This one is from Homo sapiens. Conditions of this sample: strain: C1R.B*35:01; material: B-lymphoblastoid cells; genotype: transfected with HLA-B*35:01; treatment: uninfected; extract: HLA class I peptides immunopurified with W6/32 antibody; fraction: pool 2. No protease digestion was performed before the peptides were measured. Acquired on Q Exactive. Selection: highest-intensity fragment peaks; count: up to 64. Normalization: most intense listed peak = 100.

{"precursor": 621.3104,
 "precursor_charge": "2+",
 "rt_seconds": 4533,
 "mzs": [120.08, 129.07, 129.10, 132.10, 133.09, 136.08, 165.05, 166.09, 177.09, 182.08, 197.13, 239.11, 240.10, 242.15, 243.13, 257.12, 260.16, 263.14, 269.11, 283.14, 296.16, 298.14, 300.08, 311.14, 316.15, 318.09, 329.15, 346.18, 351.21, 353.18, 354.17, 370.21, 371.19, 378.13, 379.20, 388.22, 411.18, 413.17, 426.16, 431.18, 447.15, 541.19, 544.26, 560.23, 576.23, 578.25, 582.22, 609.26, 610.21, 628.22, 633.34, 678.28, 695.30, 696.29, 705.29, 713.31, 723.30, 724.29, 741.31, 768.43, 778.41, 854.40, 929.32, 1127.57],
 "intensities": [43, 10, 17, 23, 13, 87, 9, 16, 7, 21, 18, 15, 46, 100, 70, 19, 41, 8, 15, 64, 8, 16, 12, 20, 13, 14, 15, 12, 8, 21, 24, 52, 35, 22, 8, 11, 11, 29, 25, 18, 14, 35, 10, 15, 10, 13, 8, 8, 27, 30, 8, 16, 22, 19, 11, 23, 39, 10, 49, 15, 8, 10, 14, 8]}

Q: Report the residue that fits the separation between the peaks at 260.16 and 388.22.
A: The distance between the peaks is 128.06, which fits the residue mass of glutamine (Q), 128.06.

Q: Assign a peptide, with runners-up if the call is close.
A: YFDDSIIQQL
Confidence in the match: confident
Close rivals: none

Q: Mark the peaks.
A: 132.10 y1 | 136.08 immonium Y | 242.15 y2-H2O | 243.13 y2-NH3 | 260.16 y2 | 283.14 a2 | 298.14 int(DSI-H2O) | 300.08 int(DDS-H2O) | 311.14 b2 | 316.15 int(DSI) | 318.09 int(DDS) | 370.21 y3-H2O | 371.19 y3-NH3 | 378.13 int(FDD) | 388.22 y3 | 426.16 b3 | 431.18 int(DDSI) | 541.19 b4 | 610.21 b5-H2O | 628.22 b5 | 713.31 a6 | 723.30 b6-H2O | 741.31 b6 | 854.40 b7

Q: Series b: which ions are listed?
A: b2, b3, b4, b5, b6 and b7.

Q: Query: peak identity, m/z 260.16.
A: The peak at m/z 260.16 is y2: the last 2 residues (QL), charge 1+.